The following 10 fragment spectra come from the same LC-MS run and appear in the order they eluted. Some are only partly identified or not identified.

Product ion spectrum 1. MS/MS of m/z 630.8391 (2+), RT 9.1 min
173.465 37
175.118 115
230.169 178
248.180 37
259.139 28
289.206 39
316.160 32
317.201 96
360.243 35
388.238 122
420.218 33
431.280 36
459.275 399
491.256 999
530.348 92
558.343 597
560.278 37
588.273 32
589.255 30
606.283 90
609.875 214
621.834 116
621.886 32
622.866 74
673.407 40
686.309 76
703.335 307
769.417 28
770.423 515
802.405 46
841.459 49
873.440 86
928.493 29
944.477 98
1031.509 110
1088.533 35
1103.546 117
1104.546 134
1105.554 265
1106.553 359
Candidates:
- (+229.16)-SAAVPN(+0.98)ASGTR [0.99]
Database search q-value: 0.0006
From protein: Chromatin modification-related protein EAF6 (CTHT_0056650, G0SCB7)
Assigned peaks: y1 at 175.118; y4 at 420.218; y5 at 491.256; y6 at 606.283; y7 at 703.335; y8 at 802.405; y9 at 873.440; y10 at 944.477; b1 at 317.201; b2 at 388.238; b3 at 459.275; b4 at 558.343; b6 at 770.423; b7 at 841.459; b8 at 928.493; y2-NH3 at 259.139; y3-NH3 at 316.160; y6-H2O at 588.273; y6-NH3 at 589.255; y7-NH3 at 686.309; a1 at 289.206; a2 at 360.243; a3 at 431.280; a4 at 530.348; precursor-H2O 2+ at 621.834; intact tag at 230.169

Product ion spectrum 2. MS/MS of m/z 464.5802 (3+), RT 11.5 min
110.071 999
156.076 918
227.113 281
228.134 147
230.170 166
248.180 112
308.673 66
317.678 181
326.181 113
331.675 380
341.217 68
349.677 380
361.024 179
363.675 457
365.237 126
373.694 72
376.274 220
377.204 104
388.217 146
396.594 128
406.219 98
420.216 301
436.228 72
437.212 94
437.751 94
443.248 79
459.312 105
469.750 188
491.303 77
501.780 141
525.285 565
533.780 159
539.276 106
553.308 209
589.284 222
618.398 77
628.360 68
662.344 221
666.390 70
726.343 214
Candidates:
- (+229.16)-M(+15.99)PDHLVQVAH [0.99]
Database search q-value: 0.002
From protein: Uncharacterized protein (CTHT_0024800, G0S5M5)
Assigned peaks: y1 at 156.076; y2 at 227.113; y3 at 326.181; y5 at 553.308; y6 at 666.390; b1 at 377.204; b3 at 589.284; b4 at 726.343; b4 2+ at 363.675; b5 2+ at 420.216; b6 2+ at 469.750; b7 2+ at 533.780; y4-H2O at 436.228; y4-NH3 at 437.212; b3-CH4SO at 525.285; b4-CH4SO at 662.344; precursor-CH4SO 3+ at 443.248; internal VQ at 228.134; internal LVQ at 341.217; immonium H at 110.071; intact tag at 230.170

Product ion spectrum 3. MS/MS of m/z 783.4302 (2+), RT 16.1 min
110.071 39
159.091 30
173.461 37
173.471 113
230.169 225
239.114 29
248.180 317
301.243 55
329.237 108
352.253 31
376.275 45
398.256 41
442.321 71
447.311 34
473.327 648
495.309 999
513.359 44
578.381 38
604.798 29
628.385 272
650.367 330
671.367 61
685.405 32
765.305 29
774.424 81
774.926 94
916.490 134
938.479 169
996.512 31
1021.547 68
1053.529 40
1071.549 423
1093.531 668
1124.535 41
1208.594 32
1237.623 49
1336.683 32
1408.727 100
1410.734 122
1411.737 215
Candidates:
- (+229.16)-VLADGPSSDPK(+229.16) plus a sodium ion in place of a proton (+21.982 Da), site not determined [0.90]
From protein: 60S ribosomal protein L14-like protein (CTHT_0014490, G0S1R0)
Assigned peaks: y1 at 376.275; y2 at 473.327; y7 at 938.479; y9 at 1124.535; y10 at 1237.623; b1 at 329.237; b2 at 442.321; b3 at 513.359; b4 at 628.385; b5 at 685.405; b9 at 1093.531; a1 at 301.243; precursor-H2O 2+ at 774.424; intact tag at 230.169; precursor-H2O 2+ isotope at 774.926

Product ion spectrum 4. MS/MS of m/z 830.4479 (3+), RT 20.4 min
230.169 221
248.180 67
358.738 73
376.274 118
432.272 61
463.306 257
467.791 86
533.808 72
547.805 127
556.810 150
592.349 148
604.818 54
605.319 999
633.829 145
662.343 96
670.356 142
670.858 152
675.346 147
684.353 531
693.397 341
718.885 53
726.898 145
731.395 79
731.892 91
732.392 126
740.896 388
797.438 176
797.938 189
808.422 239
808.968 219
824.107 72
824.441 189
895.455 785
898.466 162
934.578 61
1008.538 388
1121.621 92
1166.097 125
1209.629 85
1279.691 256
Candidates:
- (+229.16)-K(+229.16)EFAC(+57.02)N(+0.98)GTIISDTESK(+229.16) isolated at M+1 [0.90]
From protein: SUI1 domain-containing protein (CTHT_0011990, G0S115)
Assigned peaks: y1 at 376.274; y2 at 463.306; y3 at 592.349; y4 at 693.397; y5 at 808.422; y6 at 895.455; y7 at 1008.538; y8 at 1121.621; y10 at 1279.691; b2 2+ at 358.738; b3 2+ at 432.272; b4 at 934.578; b4 2+ at 467.791; b5 2+ at 547.805; b6 at 1209.629; b6 2+ at 605.319; b7 2+ at 633.829; b8 2+ at 684.353; b9 2+ at 740.896; b10 2+ at 797.438; b12 2+ at 898.466; b8-H2O 2+ at 675.346; b9-H2O 2+ at 731.892; precursor-H2O 3+ at 824.107; precursor-NH3 3+ at 824.441; intact tag at 230.169; b9-H2O 2+ isotope at 732.392; b10 2+ isotope at 797.938

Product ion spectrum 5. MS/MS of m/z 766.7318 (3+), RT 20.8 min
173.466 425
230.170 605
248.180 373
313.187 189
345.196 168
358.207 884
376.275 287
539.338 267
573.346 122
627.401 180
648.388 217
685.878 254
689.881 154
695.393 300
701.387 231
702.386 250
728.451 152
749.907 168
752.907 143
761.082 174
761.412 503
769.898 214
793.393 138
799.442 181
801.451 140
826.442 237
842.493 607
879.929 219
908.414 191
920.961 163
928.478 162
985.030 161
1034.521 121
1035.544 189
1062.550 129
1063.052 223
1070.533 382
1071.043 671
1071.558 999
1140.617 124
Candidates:
- (+229.16)-DIGYDDSSK(+229.16)GFDYK(+229.16) isolated at M+1 [0.65]
Assigned peaks: y1 at 376.275; y2 at 539.338; y8 2+ at 695.393; y9 2+ at 752.907; b1 at 345.196; b5 at 793.393; b6 at 908.414; b12 2+ at 879.929; intact tag at 230.170

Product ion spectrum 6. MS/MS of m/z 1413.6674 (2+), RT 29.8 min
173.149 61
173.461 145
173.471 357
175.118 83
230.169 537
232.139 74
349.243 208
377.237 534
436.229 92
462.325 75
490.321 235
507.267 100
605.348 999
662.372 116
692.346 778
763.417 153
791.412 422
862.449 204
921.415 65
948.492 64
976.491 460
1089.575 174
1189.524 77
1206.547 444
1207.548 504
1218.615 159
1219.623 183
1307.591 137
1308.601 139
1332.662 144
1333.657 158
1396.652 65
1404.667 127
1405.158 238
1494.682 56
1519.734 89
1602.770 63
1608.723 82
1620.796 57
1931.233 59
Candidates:
- (+229.16)-FIN(+0.98)GEANIENWTPSTNDANAGFGR isolated at M+1 [0.90]
From protein: Glucanase (CTHT_0031000, G0S477)
Assigned peaks: y1 at 175.118; y2 at 232.139; y4 at 436.229; y5 at 507.267; y7 at 692.346; y9 at 921.415; y12 at 1206.547; y13 at 1307.591; b1 at 377.237; b2 at 490.321; b3 at 605.348; b4 at 662.372; b5 at 791.412; b6 at 862.449; b7 at 976.491; b8 at 1089.575; b9 at 1218.615; b10 at 1332.662; y12-NH3 at 1189.524; b12-NH3 at 1602.770; a1 at 349.243; a2 at 462.325; a5 at 763.417; a7 at 948.492; intact tag at 230.169; y12 isotope at 1207.548; b9 isotope at 1219.623; y13 isotope at 1308.601; b10 isotope at 1333.657

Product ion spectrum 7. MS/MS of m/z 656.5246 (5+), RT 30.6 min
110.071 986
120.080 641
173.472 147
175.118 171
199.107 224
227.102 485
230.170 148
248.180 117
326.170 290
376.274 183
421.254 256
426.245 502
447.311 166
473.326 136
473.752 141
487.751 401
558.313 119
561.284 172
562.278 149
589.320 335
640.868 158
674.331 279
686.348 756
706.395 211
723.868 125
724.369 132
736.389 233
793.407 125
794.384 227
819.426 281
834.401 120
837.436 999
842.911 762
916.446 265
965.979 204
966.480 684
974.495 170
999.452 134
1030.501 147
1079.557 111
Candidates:
- (+229.16)-MLDFTHFPEVFPTDGPRPYDQHFVR isolated at M+1 [0.99]
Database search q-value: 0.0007
From protein: Protein ELYS (ELYS, G0S2G1)
Assigned peaks: y1 at 175.118; y3 at 421.254; y4 at 558.313; y11 2+ at 686.348; y13 2+ at 794.384; y14 2+ at 842.911; y14 3+ at 562.278; y15 2+ at 916.446; y16 2+ at 965.979; y17 2+ at 1030.501; b3 at 589.320; b4 at 736.389; b5 at 837.436; b6 at 974.495; b6 2+ at 487.751; b7 2+ at 561.284; b9 2+ at 674.331; b10 2+ at 723.868; y14-NH3 2+ at 834.401; b5-H2O at 819.426; internal PT at 199.107; internal PE at 227.102; internal PEV at 326.170; immonium H at 110.071; immonium F at 120.080; intact tag at 230.170; b10 2+ isotope at 724.369; y16 2+ isotope at 966.480

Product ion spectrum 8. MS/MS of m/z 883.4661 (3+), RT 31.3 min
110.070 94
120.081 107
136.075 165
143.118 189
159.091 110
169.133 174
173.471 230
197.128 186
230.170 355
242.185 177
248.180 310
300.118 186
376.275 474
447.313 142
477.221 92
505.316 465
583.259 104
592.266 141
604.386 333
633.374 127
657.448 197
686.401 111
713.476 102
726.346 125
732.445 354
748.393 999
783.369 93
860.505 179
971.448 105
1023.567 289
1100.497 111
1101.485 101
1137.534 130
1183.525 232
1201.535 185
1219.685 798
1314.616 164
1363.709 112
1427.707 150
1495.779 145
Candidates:
- (+229.16)-M(+15.99)YWGTSETLLPVYQQVEK(+229.16) isolated at M+2 [0.95]
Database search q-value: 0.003
From protein: ATP citrate synthase (CTHT_0015950, G0S246)
Assigned peaks: y1 at 376.275; y2 at 505.316; y3 at 604.386; y4 at 732.445; y5 at 860.505; y6 at 1023.567; y8 at 1219.685; b3 at 726.346; b4 at 783.369; b6 at 971.448; b7 at 1100.497; b8 at 1201.535; b9 at 1314.616; b10 at 1427.707; b8-CH4SO at 1137.534; b8-H2O at 1183.525; b10-CH4SO at 1363.709; internal PV-CO at 169.133; internal PV at 197.128; immonium Y at 136.075; immonium W at 159.091; intact tag at 230.170

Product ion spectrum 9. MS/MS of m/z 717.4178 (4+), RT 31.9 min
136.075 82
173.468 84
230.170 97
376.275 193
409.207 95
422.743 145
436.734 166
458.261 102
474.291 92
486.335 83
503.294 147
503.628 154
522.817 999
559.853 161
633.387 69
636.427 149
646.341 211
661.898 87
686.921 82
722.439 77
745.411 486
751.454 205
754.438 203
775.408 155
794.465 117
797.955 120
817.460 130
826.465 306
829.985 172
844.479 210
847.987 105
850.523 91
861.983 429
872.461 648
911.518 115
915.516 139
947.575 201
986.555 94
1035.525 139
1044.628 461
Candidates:
- (+229.16)-K(+229.16)GTLIM(+15.99)FGNASGAVPPVDLFK(+229.16) isolated at M+1 [0.99]
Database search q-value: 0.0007
From protein: Probable quinone oxidoreductase (CTHT_0037650, G0S805)
Assigned peaks: y1 at 376.275; y3 at 636.427; y4 at 751.454; y5 at 850.523; y6 at 947.575; y6 2+ at 474.291; y7 at 1044.628; y7 2+ at 522.817; b5 2+ at 486.335; b6 2+ at 559.853; b7 2+ at 633.387; b8 2+ at 661.898; b10 2+ at 754.438; b11 2+ at 797.955; b12 2+ at 826.465; b13 2+ at 861.983; b14 2+ at 911.518; b12-H2O 2+ at 817.460; internal PPVD at 409.207; intact tag at 230.170

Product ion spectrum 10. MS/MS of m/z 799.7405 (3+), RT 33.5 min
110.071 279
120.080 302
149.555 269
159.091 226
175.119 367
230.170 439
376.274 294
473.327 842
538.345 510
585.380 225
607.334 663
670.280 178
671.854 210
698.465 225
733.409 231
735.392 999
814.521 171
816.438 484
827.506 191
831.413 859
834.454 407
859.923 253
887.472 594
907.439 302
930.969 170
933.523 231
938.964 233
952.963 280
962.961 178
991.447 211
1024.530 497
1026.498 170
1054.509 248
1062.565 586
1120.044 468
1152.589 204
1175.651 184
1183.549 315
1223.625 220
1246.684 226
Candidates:
- (+229.16)-IELLERDDEFGDGWFLGR isolated at M+1 [0.99]
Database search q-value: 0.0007
From protein: Uncharacterized protein (CTHT_0052600, G0SDQ3)
Assigned peaks: y1 at 175.119; y6 at 735.392; y8 at 907.439; y9 at 1054.509; y10 at 1183.549; y16 2+ at 962.961; b3 at 585.380; b4 at 698.465; b5 at 827.506; b8 2+ at 607.334; b9 2+ at 671.854; b12 2+ at 831.413; b13 2+ at 859.923; b14 2+ at 952.963; b15 2+ at 1026.498; immonium F at 120.080; immonium W at 159.091; intact tag at 230.170

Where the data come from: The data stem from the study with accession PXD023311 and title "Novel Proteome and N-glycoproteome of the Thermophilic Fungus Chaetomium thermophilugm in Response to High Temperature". Sample: Thermochaetoides thermophila. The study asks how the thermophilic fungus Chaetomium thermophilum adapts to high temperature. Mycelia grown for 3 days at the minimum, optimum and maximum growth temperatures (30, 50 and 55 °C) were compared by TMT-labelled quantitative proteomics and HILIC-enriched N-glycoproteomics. Sample conditions: strain: CGMCC 3.17990; material: mycelium; medium: CCM medium; time: 3 days growth; temperature: 30, 50 and 55 °C mixed in one TMT set; fraction: 12. enzyme=trypsin. Note that the data were acquired on Q Exactive Plus with HCD fragmentation.